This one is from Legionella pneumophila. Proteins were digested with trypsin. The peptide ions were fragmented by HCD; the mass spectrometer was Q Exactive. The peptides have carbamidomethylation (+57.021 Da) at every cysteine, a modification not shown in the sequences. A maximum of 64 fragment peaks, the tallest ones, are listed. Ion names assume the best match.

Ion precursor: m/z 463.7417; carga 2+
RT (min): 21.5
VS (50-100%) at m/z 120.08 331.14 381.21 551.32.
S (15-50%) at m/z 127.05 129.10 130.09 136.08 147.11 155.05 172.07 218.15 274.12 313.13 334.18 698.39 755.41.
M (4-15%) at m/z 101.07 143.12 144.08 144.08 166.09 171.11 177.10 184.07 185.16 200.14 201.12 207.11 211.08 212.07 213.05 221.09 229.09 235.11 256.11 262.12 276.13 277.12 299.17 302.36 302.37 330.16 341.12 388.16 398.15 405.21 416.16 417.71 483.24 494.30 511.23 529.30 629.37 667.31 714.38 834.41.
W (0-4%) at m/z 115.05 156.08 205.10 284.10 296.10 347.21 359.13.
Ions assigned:
m/z 120.08: imm F
m/z 129.10: y1-H2O
m/z 130.09: y1-NH3
m/z 136.08: imm Y
m/z 143.12: int. GI-CO
m/z 144.08: a2
m/z 147.11: y1
m/z 155.05: b2-NH3
m/z 171.11: int. GI
m/z 172.07: b2
m/z 177.10: int. GF-CO
m/z 200.14: y2-H2O
m/z 201.12: y2-NH3
m/z 205.10: int. GF
m/z 207.11: int. YA-CO
m/z 211.08: b3-H2O
m/z 212.07: b3-NH3
m/z 218.15: y2
m/z 229.09: b3
m/z 235.11: int. YA
m/z 262.12: int. GFG
m/z 334.18: int. GIY
m/z 359.13: b4-NH3
m/z 381.21: y3
m/z 405.21: int. GIYA
m/z 416.16: b5-NH3
m/z 494.30: y4
m/z 551.32: y5
m/z 698.39: y6
m/z 755.41: y7
Sequence: GNGFGIYAK
Confidence in the match: very high, 99%
Mods: none
Molecular formula: C43H63N11O12
Precursor mass error: +3.3 ppm
Matched intensity: 67%
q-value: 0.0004
Precursor neutral mass: 925.469 Da
Termini: one end was not made by the enzyme